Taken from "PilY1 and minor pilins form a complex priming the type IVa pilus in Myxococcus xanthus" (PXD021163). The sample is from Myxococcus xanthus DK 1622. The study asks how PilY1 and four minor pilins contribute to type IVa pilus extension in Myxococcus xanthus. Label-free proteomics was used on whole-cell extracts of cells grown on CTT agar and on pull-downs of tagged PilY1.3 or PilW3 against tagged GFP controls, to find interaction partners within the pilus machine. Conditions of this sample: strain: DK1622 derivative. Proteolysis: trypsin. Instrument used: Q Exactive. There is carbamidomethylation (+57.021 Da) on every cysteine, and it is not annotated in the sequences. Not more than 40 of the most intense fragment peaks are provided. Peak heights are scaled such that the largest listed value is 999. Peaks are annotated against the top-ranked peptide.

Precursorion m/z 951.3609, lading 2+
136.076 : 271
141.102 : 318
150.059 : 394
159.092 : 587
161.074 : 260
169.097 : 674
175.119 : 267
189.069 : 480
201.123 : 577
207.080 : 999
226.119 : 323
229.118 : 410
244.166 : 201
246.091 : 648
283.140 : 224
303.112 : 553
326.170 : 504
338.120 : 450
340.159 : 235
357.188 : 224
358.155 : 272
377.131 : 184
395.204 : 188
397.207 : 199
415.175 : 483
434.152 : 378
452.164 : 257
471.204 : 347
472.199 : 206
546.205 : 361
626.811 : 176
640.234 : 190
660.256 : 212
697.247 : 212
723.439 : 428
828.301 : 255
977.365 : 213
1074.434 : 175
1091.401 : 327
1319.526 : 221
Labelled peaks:
- 207.080: y2
- 246.091: int(GGM)
- 201.123: a2
- 303.112: int(GGGM)
- 326.170: b3
- 189.069: y2-H2O
- 338.120: y3
- 229.118: b2
- 150.059: y1
- 471.204: int(PAGGGM)
- 226.119: int(PAG)
- 452.164: y5
- 340.159: int(PAGGG)
- 283.140: int(PAGG)
- 1319.526: b16
- 697.247: y8
- 397.207: b4
- 640.234: y7
- 377.131: y4-H2O
- 1074.434: b13
First choice: DLPAGGGMGGM(+15.99)GGMGGMGGMGM
Match probability: 0.55
Next best: DLPAGGGM(+15.99)GGMGGMGGMGGMGM (prob. 0.45)
Species: Myxococcus xanthus
Precursor neutral mass: 1900.707 Da